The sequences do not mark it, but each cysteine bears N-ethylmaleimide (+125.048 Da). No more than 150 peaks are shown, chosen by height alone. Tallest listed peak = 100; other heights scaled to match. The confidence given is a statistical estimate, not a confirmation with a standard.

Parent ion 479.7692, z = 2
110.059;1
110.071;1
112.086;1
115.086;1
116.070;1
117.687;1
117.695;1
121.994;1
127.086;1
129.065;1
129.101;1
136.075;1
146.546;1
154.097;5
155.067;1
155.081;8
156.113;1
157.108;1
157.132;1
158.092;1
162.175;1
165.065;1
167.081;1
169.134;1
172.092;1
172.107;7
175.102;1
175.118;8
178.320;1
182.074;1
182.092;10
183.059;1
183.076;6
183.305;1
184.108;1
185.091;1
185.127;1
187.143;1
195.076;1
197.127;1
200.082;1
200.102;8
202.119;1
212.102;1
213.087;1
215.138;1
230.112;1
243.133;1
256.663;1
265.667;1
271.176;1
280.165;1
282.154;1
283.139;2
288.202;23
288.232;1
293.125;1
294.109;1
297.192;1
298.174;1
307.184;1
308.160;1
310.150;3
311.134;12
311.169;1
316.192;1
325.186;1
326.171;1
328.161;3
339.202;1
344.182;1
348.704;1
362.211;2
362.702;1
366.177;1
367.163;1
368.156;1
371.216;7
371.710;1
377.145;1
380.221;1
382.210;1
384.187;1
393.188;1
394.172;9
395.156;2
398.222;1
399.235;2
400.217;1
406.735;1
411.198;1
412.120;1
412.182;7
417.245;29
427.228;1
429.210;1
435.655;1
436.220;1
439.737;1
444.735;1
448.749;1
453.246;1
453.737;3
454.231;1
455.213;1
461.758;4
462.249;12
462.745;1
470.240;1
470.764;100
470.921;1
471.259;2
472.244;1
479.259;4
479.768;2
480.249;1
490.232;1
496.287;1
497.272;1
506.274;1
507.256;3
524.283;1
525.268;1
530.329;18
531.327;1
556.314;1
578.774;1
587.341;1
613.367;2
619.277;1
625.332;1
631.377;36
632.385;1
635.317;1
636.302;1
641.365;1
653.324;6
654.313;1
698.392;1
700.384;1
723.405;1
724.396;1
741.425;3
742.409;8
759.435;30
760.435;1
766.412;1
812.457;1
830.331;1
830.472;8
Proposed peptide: QAQTIEIR, 99%
Mods: none; Formula: C40H71N13O14; Share of listed intensity explained: 79%; Precursor neutral mass: 957.524 Da; Residues the ladder does not order: none
Peaks accounted for:
112.086  imm R-NH3
157.108  y1-H2O
158.092  y1-NH3
172.107  a2
175.118  y1
182.092  b2-H2O
183.076  b2-NH3
187.143  int TI-CO
197.127  int TI-H2O
200.102  b2
202.119  int QT-CO
212.102  int QT-H2O
215.138  int TI
230.112  int QT
243.133  int IE
256.663  y4-H2O^2+
265.667  y4^2+
271.176  y2-NH3
288.202  y2
307.184  y5-H2O^2+
310.150  b3-H2O
311.134  b3-NH3
316.192  y5^2+
326.171  int TIE-H2O
328.161  b3
344.182  int TIE
371.216  y6-H2O^2+
371.710  y6-NH3^2+
380.221  y6^2+
399.235  y3-H2O
400.217  y3-NH3
406.735  y7-H2O^2+
411.198  b4-H2O
412.182  b4-NH3
417.245  y3
429.210  b4
470.764  parent-H2O^2+
471.259  parent-NH3^2+
479.768  parent^2+
524.283  b5-H2O
525.268  b5-NH3
530.329  y4
613.367  y5-H2O
631.377  y5
632.385  y5 13C
653.324  b6-H2O
654.313  b6-NH3
741.425  y6-H2O
742.409  y6-NH3
759.435  y6
760.435  y6 13C
766.412  b7-H2O
812.457  y7-H2O
830.472  y7

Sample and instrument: The study covers Yarrowia lipolytica and Rhodotorula toruloides. The study tests whether lipid accumulation in nitrogen- or phosphorus-limited oleaginous yeasts comes from higher lipid biosynthetic flux or from less dilution by growth, using 13C-glucose tracing and quantitative proteomics in Rhodotorula toruloides and Yarrowia lipolytica. These runs are label-free, absolute-quantification proteomics of R. toruloides lysate spiked with the UPS2 standard and fractionated by reverse-phase HPLC. The sample: strain: IFO0880; material: cells; method: label-free data-dependent acquisition, Orbitrap Fusion Lumos. The protease used was trypsin. The fragmentation method was HCD.